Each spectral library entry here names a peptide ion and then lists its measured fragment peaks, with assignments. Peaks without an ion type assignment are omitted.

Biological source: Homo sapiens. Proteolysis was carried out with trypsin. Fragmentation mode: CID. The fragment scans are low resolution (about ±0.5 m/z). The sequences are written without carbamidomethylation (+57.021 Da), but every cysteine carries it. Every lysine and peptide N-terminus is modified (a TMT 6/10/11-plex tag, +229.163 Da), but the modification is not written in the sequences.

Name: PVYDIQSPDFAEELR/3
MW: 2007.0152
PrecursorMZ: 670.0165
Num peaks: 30
409.35 31 b5++
417.32 8 y3
426.20 8 b2
488.87 100 y8++
507.77 55 b7-H2O++
516.92 79 b7++
532.34 47 y9++
546.19 11 y4
587.24 18 y10-H2O++
596.45 38 y10++
617.34 8 y5
643.85 10 y11-H2O++
653.10 9 y11++
696.21 7 b10++
704.33 65 b4
705.31 17 b4 13C
731.98 10 b11++
764.34 10 y6
817.39 42 b5
818.38 10 b5 13C
860.99 7 b13++
945.47 27 b6
946.39 10 b6 13C
976.49 66 y8
977.53 31 y8 13C
1014.49 11 b7-H2O
1032.54 27 b7
1033.53 9 b7 13C
1063.47 39 y9
1064.64 9 y9 13C
How sure: 0.99

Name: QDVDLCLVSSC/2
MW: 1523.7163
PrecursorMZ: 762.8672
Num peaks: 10
334.99 6 y3-H2O
353.10 27 y3
572.15 7 b3
725.03 9 y6
800.27 13 b5
953.24 11 y8
1073.36 7 b7
1172.44 100 b8
1173.33 32 b8 13C
1259.54 20 b9
How sure: 0.95